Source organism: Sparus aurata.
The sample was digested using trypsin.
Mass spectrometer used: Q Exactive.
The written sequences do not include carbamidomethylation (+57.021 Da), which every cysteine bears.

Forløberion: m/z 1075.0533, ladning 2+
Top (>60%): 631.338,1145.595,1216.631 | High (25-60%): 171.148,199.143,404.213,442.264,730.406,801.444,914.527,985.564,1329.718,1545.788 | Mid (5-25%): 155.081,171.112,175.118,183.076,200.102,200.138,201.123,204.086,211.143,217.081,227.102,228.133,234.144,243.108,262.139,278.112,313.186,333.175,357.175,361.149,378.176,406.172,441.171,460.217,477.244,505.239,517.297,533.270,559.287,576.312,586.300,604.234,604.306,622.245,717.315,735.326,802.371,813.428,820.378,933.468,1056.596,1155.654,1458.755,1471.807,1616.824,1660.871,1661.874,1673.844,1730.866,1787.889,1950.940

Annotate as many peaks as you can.
171.11 = AV internal; 171.15 = a2; 199.14 = b2; 200.14 = NL-CO internal; 217.08 = SE internal; 228.13 = NL internal; 243.11 = GGGA internal; 262.14 = y2; 278.11 = YGG internal; 333.18 = y3; 404.21 = y4; 517.30 = y5; 533.27 = b6; 576.31 = a7; 586.30 = b7-H2O; 604.31 = b7; 631.34 = y6; 730.41 = y7; 801.44 = y8; 802.37 = b9-H2O; 820.38 = b9; 914.53 = y9; 933.47 = b10; 985.56 = y10; 1145.60 = y11; 1216.63 = y12; 1329.72 = y13; 1458.76 = y14; 1545.79 = y15; 1616.82 = y16; 1673.84 = y17; 1730.87 = y18; 1787.89 = y19; 1950.94 = y20

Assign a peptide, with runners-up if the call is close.
VVYGGGASEIACALAVNLAADK
Chance of being right: 99%